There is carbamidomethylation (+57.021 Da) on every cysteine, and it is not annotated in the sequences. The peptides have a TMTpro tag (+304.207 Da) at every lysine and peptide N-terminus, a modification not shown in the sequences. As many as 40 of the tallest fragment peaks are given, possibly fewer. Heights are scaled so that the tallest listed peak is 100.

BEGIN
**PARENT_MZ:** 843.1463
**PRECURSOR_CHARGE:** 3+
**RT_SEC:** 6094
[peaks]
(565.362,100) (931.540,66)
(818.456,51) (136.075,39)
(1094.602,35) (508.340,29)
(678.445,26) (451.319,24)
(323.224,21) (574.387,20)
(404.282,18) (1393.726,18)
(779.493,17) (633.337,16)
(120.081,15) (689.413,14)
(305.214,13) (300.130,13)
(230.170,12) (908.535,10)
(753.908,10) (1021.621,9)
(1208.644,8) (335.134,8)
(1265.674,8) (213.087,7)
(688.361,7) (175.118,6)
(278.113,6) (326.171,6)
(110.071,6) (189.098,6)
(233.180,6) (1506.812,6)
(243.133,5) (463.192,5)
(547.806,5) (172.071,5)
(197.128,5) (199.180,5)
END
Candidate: VGLN[Deamidated]ELYNGQILETIGGK [99%]
Intensity explained: 80%
Backbone bonds with an ion: 16 of 17
From protein: Periostin (POSTN, Q15063)
Position in protein: 438-455
Taxon: Homo sapiens
Neutral mass: 2526.417 Da
Fragment assignments:
y(1)	451.319
y(2)	508.340
y(3)	565.362
y(4)	678.445
y(5)	779.493
y(6)	908.535
y(7)	1021.621
b(1)	404.282
b(3)	574.387
b(4)	689.413
b(5)	818.456
b(6)	931.540
b(7)	1094.602
b(8)	1208.644
b(9)	1265.674
b(10)	1393.726
b(11)	1506.812
int(NG)	172.071
int(EL)	243.133
int(YN)	278.113
int(NGQ)	300.130
int(YNG)	335.134
int(YNGQ)	463.192
Imm-Y	136.075
whole tag	305.214

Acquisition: The origin of the sample is Homo sapiens. Proteolysis: trypsin. Acquisition: HCD on Orbitrap Exploris 480.